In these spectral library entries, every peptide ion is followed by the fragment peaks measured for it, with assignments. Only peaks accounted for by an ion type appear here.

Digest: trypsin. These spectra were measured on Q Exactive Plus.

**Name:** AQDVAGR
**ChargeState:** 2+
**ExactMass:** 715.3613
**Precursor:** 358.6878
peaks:
m=72.08 i=9 immonium V, m=84.05 i=5 immonium Q-NH3, m=101.07 i=7 immonium Q, m=112.09 i=3 immonium R-NH3, m=158.09 i=5 y1-NH3
m=172.11 i=3 a2, m=175.12 i=59 y1, m=183.08 i=25 b2-NH3, m=200.10 i=24 b2, m=286.15 i=8 y3-NH3
m=303.18 i=8 y3, m=315.13 i=3 b3, m=402.25 i=25 y4, m=500.24 i=3 y5-NH3, m=517.27 i=100 y5
m=627.32 i=20 y6-H2O, m=628.30 i=27 y6-NH3, m=645.33 i=4 y6
Match probability: 98%

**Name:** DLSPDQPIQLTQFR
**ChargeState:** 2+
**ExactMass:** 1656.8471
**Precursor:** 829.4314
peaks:
m=175.12 i=15 y1, m=201.12 i=14 a2, m=229.12 i=22 b2, m=341.14 i=29 internal-PDQ, m=551.29 i=16 y4
m=656.29 i=10 b6, m=664.38 i=10 y5, m=792.43 i=29 y6, m=1002.57 i=100 y8, m=1342.71 i=72 y11
Match probability: 99%